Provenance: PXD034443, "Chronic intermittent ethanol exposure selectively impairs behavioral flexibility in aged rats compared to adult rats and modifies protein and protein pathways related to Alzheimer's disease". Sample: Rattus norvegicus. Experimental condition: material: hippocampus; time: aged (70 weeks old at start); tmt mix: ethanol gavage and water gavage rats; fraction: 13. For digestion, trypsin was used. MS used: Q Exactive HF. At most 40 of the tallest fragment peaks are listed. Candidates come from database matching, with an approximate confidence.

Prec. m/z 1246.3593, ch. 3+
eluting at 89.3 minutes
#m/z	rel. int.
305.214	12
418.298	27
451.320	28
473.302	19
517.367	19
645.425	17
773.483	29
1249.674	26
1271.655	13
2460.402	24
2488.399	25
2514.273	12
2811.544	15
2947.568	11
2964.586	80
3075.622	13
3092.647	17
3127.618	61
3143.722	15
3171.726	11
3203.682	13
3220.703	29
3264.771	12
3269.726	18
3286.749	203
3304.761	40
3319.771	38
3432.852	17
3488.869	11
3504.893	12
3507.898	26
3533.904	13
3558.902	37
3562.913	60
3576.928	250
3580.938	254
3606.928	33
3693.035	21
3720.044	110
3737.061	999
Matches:
1. [TMTpro]-LVQQPQNASTFINRPALGILPPENFVDK[TMTpro] + a sodium ion in place of a proton (+21.982 Da) (site open)	low
Measured neutral mass: 3736.056 Da
Peak identities: 3737.061 is prec; 3286.749 is b27; 2964.586 is y24; 3319.771 is y27; 773.483 is b4; 3220.703 is y26; 451.320 is y1; 418.298 is b1; 517.367 is b2; 3269.726 is b27-NH3; 645.425 is b3; 3092.647 is y25; 3143.722 is a26; 2811.544 is b23; 3203.682 is y26-NH3; 1271.655 is y8; 3075.622 is y25-NH3; 305.214 is whole tag; 3171.726 is b26; 2947.568 is y24-NH3